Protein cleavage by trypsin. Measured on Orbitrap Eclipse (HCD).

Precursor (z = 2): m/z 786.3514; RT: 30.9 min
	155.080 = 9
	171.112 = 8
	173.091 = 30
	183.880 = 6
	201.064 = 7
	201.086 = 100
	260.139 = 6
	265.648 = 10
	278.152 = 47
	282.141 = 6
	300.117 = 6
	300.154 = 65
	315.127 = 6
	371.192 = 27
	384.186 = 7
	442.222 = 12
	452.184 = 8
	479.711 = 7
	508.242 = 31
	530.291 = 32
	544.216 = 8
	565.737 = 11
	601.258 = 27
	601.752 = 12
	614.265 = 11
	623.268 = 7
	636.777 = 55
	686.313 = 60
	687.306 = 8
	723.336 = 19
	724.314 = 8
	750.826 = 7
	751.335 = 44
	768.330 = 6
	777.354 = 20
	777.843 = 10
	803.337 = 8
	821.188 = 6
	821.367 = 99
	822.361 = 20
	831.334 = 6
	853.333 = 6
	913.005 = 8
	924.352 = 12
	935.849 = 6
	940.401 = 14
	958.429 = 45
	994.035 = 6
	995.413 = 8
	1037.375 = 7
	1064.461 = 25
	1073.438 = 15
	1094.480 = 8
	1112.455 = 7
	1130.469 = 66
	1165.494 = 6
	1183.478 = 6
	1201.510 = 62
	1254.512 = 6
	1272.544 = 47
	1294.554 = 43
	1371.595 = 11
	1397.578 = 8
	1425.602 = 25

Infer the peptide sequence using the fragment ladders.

The precursor, m/z 786.3514 with charge state 2+, has neutral mass 1570.688 Da.

Beginning at water plus a proton (19.018), read the y ions from the C-terminus:
y2 278.152: +259.134 = a gap that could be K + M
y4 508.242: +230.090 = a gap that could be E + T, or M + V
y5 623.268: +115.026 = D
y6 724.314: +101.046 = T
y7 821.367: +97.053 = P
y8 958.429: +137.062 = H
y9 1073.438: +115.009 = D
y10 1130.469: +57.031 = G
y11 1201.510: +71.041 = A
y12 1272.544: +71.034 = A
Step from the last y ion to MH+: 299.15 = a gap that could be L/I + W

Stepping through the b ions from the N-terminus, beginning from a proton (1.007):
b2 201.086: +200.079 = a gap that could be A + E
b3 300.154: +99.068 = V
b4 371.192: +71.038 = A
b5 442.222: +71.030 = A
b 751.335: +309.113 = a gap, left open
b 1064.461: +313.126 = a gap, left open
b 1165.494: +101.033 = T
b 1294.554: +129.060 = E
b 1425.602: +131.048 = M
What is left from the last b ion to MH+ less water: 128.08 = K

Combined: [200.079]VAAGDHPTDTEMK. These steps give only the mass of each gap.

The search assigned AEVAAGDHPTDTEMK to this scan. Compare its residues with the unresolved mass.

Gap 200.079 -> AE (200.080)
Calculated mass 1570.693 Da; observed 1570.688 Da.

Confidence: almost certain, 99%
Fragment annotation: y(2) +MK = 278.15, y(4) +TE = 508.24, y(5) +D = 623.27, y(6) +T = 724.31, y(7) +P = 821.37, y(8) +H = 958.43, y(8)²⁺ = 479.71, y(9) +D = 1073.44, y(10) +G = 1130.47, y(10)²⁺ = 565.74, y(11) +A = 1201.51, y(11)²⁺ = 601.26, y(12) +A = 1272.54, y(12)²⁺ = 636.78, y(13)²⁺ +V = 686.31, y(14)²⁺ +E = 750.83, b(2) +AE = 201.09, b(3) +V = 300.15, b(4) +A = 371.19, b(5) +A = 442.22, b(8) +GDH = 751.34, b(11) +PTD = 1064.46, b(12) +T = 1165.49, b(13) +E = 1294.55, b(14) +M = 1425.60, y(10)-H2O = 1112.46, b(3)-H2O = 282.14, a(2) = 173.09, a(8) = 723.34, precursor-H2O²⁺ = 777.35, precursor-NH3²⁺ = 777.84, internal VA = 171.11, internal AAGD = 315.13